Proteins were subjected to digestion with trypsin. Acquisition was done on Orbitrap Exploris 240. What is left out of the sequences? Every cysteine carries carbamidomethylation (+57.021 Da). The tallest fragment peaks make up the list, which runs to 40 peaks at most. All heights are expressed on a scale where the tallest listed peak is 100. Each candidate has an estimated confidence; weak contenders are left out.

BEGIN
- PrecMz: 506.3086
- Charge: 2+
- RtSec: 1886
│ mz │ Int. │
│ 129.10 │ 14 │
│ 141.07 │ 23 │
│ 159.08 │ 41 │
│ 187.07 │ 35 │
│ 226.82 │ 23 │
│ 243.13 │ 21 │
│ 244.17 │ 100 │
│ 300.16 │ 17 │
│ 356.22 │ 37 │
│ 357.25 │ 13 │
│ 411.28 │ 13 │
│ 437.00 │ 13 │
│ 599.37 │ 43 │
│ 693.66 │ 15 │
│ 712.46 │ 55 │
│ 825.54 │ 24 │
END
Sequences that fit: {"GELLEILPK": 0.99}
Chemical formula: C47H82N10O14
Calculated monoisotopic mass: 1010.6012 Da
Precursor mass error: +1.4 ppm
Explained intensity: 82%
Precursor neutral mass: 1010.603 Da
Order taken from the database: G1-E2, E5-I6, P8-K9
Fragment matches: 244.17 y2; 357.25 y3; 599.37 y5; 712.46 y6; 825.54 y7; 187.07 b2; 300.16 b3; 129.10 y1-18; 159.08 a2; 243.13 int EL; 356.22 int ELL